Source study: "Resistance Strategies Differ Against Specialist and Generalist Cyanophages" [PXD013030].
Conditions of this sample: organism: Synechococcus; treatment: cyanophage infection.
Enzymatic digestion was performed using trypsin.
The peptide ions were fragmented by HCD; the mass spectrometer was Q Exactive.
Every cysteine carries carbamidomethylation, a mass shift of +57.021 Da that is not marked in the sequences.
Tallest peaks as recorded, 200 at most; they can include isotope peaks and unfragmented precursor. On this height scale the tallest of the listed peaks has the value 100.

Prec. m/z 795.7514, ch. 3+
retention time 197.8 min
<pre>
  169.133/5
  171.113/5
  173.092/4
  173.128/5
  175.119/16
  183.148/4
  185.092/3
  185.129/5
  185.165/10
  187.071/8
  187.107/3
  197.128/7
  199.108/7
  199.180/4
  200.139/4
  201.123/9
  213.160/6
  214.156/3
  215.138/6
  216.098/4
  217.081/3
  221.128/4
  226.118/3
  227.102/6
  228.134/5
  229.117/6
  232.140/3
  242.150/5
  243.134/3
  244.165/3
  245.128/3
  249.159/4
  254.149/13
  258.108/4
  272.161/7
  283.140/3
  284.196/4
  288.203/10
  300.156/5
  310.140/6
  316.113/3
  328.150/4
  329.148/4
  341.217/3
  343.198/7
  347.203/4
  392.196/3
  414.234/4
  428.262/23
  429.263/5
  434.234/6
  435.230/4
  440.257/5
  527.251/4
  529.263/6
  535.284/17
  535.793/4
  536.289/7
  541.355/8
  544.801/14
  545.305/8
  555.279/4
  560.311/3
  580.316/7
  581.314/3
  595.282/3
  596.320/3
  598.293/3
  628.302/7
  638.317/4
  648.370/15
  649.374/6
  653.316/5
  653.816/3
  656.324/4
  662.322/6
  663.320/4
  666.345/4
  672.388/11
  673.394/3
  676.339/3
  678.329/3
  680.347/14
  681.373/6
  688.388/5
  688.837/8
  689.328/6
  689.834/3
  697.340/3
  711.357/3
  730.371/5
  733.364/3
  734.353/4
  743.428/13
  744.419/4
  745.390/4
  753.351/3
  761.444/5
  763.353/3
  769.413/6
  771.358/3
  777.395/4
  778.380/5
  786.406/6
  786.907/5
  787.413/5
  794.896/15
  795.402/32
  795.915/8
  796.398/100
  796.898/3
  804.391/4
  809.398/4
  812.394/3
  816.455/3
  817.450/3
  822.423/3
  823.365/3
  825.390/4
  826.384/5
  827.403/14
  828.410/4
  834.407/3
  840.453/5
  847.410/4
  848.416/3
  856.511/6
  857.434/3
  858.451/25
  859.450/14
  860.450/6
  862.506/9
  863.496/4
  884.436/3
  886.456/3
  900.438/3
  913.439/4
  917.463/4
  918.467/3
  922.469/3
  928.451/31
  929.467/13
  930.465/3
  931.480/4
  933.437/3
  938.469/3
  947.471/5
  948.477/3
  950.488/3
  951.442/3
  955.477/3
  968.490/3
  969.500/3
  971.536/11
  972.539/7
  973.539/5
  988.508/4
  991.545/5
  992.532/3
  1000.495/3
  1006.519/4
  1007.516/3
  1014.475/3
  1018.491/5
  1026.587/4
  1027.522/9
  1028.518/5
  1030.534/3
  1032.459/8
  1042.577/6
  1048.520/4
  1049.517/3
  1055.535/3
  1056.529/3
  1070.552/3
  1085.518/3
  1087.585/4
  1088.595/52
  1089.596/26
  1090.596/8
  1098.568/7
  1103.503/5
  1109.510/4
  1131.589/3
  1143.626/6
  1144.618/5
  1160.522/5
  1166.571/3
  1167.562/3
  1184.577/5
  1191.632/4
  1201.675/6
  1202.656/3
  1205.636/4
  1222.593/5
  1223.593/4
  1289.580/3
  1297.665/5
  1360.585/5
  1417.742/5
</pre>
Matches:
  ASIAADPTLQSQ(deam)LPETLLTSTAR (prob. 0.65)
  ASIAADPTLQ(deam)SQLPETLLTSTAR (prob. 0.30)
Positional isomers that this scan does not fully resolve.
Assignments, taking the likeliest candidate: [(175.119, "y1"), (347.203, "y3"), (434.234, "y4"), (535.284, "y5"), (648.370, "y6"), (761.444, "y7"), (862.506, "y8"), (991.545, "y9"), (1088.595, "y10"), (544.801, "y10^2"), (1201.675, "y11"), (1417.742, "y13"), (272.161, "b3"), (343.198, "b4"), (414.234, "b5"), (529.263, "b6"), (840.453, "b9"), (968.490, "b10"), (1055.535, "b11"), (1184.577, "b12"), (1297.665, "b13"), (743.428, "y7-H2O"), (744.419, "y7-NH3"), (535.793, "y10-H2O^2"), (254.149, "b3-H2O"), (822.423, "b9-H2O"), (950.488, "b10-H2O"), (1166.571, "b12-H2O"), (1167.562, "b12-NH3"), (244.165, "a3"), (258.108, "int. AAD"), (310.140, "int. PET-H2O"), (328.150, "int. PET"), (656.324, "int. PTLQSQ(deam)"), (536.289, "y5+i"), (545.305, "y10^2+i"), (649.374, "y6+i"), (969.500, "b10+i"), (1056.529, "b11+i"), (1089.596, "y10+i"), (1090.596, "y10+2i")]